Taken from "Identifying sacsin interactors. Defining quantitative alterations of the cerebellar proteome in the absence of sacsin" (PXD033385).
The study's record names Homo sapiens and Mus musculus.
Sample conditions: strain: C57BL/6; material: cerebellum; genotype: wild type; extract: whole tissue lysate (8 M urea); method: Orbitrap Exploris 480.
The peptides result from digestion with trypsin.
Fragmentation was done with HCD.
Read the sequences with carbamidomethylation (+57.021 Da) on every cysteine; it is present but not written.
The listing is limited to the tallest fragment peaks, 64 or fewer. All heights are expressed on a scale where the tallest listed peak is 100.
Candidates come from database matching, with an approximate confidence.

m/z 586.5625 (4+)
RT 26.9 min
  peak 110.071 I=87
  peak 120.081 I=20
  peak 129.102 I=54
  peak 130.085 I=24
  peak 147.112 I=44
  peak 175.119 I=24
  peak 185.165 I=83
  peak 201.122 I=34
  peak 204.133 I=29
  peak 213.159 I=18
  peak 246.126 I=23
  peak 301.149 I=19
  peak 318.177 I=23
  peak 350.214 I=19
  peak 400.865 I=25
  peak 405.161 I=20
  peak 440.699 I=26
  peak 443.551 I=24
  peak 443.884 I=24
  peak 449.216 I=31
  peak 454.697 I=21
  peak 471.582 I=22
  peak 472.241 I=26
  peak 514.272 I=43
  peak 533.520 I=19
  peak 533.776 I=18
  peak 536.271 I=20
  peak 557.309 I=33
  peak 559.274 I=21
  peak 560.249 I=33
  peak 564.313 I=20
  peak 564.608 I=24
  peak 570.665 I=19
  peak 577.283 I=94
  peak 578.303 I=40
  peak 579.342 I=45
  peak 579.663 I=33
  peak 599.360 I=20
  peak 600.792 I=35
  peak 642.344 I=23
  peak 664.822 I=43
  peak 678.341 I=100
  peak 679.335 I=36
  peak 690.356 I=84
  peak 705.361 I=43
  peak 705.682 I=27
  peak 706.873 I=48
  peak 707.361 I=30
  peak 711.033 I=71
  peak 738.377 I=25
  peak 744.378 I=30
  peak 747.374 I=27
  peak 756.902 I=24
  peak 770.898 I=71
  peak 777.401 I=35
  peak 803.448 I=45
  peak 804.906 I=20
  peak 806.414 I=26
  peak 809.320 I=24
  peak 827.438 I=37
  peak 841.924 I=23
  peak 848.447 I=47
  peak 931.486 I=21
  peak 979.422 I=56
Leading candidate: LVHSRPLSQHQEQIIQMNGK (tentative) / LVHSRPLSQHQEQILQMNGK (tentative)
Neutral mass: 2342.221 Da
Peak labels (first sequence): 110.071 = immonium H, 129.102 = y1-H2O, 130.085 = y1-NH3, 147.112 = y1, 185.165 = a2, 201.122 = internal LS, 204.133 = y2, 213.159 = b2, 301.149 = y3-NH3, 318.177 = y3, 350.214 = b3, 449.216 = y4, 471.582 = b12 3+, 514.272 = b13 3+, 533.520 = y18 4+, 533.776 = y18 4+ isotope, 560.249 = y5-NH3, 577.283 = y5, 642.344 = b11 2+, 690.356 = y6, 706.873 = b12 2+, 711.033 = y18 3+, 770.898 = b13 2+, 803.448 = y7, 827.438 = b14 2+, 931.486 = y8